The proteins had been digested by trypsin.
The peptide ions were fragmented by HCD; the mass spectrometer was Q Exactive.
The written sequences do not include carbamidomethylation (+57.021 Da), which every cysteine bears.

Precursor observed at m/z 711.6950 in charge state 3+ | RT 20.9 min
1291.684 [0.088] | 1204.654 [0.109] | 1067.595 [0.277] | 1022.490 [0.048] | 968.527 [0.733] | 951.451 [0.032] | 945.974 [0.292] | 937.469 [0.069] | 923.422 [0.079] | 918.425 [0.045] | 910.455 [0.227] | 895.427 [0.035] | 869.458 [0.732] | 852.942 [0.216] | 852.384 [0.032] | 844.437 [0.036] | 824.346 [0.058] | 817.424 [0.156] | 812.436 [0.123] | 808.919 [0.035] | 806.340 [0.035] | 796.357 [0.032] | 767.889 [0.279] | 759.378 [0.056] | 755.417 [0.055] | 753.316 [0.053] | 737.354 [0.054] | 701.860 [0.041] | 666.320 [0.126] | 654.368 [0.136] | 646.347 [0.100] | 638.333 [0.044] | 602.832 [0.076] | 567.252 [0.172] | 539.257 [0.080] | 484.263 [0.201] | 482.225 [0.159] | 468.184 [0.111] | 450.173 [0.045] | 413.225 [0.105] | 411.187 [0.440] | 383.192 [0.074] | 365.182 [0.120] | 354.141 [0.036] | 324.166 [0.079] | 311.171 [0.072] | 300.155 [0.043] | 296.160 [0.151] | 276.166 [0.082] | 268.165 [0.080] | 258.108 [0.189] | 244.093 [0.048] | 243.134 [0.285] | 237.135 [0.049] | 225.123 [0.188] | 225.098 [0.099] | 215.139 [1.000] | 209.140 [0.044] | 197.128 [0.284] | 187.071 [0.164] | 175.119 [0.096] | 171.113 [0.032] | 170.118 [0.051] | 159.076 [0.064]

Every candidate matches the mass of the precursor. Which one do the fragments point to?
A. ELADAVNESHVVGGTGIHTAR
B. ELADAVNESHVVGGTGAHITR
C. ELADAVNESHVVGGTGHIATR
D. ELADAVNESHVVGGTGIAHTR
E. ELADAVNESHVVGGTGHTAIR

Best fit: D
Matched fragment ions of the b and y series: 18 for A, 18 for B, 18 for C, 20 for D and 18 for E.

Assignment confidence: secure, 99%
Peaks accounted for:
| m/z | ion |
|---|---|
| 159.076 | internal-GT |
| 171.113 | internal-AV |
| 175.119 | y1 |
| 187.071 | internal-AD |
| 209.140 | internal-HV-28 |
| 215.139 | a2 |
| 225.098 | internal-SH |
| 225.123 | b2-18 |
| 237.135 | internal-HV |
| 243.134 | b2 |
| 244.093 | internal-NE |
| 258.108 | internal-ADA |
| 276.166 | y2 |
| 296.160 | b3-18 |
| 300.155 | internal-LAD |
| 324.166 | internal-SHV |
| 354.141 | internal-ESH |
| 411.187 | b4-18 |
| 413.225 | y3 |
| 468.184 | internal-NESH |
| 482.225 | b5-18 |
| 484.263 | y4 |
| 602.832 | y12^2 |
| 646.347 | y13^2 |
| 654.368 | y6 |
| 701.860 | y14-18^2 |
| 755.417 | y7 |
| 759.378 | y15-17^2 |
| 767.889 | y15^2 |
| 812.436 | y8 |
| 817.424 | y16^2 |
| 852.942 | y17^2 |
| 869.458 | y9 |
| 910.455 | y18^2 |
| 937.469 | y19-17^2 |
| 945.974 | y19^2 |
| 968.527 | y10 |
| 1067.595 | y11 |
| 1204.654 | y12 |
| 1291.684 | y13 |